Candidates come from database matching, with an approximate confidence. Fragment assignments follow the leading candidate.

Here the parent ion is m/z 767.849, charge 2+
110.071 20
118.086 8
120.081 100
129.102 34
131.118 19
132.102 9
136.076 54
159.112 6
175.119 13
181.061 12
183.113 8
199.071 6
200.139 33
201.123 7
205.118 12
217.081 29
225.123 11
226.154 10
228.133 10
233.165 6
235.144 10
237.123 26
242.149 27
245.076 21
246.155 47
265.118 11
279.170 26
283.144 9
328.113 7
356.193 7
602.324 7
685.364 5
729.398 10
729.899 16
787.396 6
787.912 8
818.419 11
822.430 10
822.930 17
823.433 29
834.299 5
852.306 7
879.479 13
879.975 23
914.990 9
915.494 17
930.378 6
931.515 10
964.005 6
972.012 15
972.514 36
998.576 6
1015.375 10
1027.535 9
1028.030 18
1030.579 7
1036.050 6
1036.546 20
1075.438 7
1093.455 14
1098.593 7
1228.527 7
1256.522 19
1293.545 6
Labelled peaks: 132.10 is y1, 279.17 is y2, 1293.55 is y10, 242.15 is b2, 1093.46 is b9, 1256.52 is b10, 225.12 is b2-NH3, 1075.44 is b9-H2O, 1228.53 is a10, 110.07 is immonium H, 120.08 is immonium F, 136.08 is immonium Y
Shortlist:
  LQEGYDHSYYFI [moderate]
Measured neutral mass: 1533.683 Da

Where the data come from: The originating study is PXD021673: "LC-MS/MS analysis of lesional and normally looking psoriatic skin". Organism of origin: Homo sapiens. Conditions of this sample: material: healthy skin; clinical group: healthy volunteer. Proteolysis was carried out with trypsin. MS/MS on Q Exactive, fragmentation by HCD.